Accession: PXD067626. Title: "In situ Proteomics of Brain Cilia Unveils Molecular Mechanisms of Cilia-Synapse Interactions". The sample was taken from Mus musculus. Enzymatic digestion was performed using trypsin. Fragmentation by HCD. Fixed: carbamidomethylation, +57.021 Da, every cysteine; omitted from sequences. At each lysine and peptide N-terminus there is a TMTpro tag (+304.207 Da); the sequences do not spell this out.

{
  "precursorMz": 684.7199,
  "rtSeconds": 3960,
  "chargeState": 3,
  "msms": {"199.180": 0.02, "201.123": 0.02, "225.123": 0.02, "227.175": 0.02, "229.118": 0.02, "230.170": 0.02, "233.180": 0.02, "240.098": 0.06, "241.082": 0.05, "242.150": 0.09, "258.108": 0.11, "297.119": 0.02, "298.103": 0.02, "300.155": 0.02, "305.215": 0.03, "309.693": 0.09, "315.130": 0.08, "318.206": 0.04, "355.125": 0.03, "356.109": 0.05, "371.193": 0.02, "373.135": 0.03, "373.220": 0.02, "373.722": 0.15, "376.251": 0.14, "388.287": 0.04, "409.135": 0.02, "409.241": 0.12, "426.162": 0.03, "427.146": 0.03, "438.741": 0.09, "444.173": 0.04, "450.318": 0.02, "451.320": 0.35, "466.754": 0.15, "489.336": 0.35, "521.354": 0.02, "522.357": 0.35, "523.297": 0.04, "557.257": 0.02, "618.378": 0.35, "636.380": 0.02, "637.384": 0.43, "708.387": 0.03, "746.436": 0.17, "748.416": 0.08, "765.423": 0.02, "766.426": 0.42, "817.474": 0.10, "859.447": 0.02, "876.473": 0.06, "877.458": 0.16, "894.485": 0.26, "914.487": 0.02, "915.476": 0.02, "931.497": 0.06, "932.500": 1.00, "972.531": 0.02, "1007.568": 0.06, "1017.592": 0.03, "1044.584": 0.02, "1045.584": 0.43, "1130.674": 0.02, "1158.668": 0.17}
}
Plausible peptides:
  AIEQADLLQEDAK: 99%
Modified residues: only the fixed ones; Theoretical neutral mass: 2051.1396 Da; Explained intensity: 83%; Bond coverage: 12 of 12; Precursor neutral mass: 2051.138 Da; Stretches of unproven order: none
Annotated peaks:
ion	m/z
y1 +K	451.320
y2 +A	522.357
y3 +D	637.384
y4 +E	766.426
y5 +Q	894.485
y6 +L	1007.568
b1 +A	376.251
b2 +I	489.336
b3 +E	618.378
b4 +Q	746.436
b5 +A	817.474
b6 +D	932.500
b7 +L	1045.584
b8 +L	1158.668
y4-H2O	748.416
y5-H2O	876.473
y5-NH3	877.458
y5-H2O^2	438.741
b6-H2O	914.487
b6-NH3	915.476
a7	1017.592
a8	1130.674
internal LL-CO	199.180
internal DL-CO	201.123
internal LL	227.175
internal DL	229.118
internal EQ-H2O	240.098
internal LQ	242.150
internal EQ	258.108
internal ADL	300.155
internal QAD	315.130
internal QED-H2O	355.125
internal IEQ	371.193
internal QED	373.135
internal EQAD	444.173
whole tag	305.215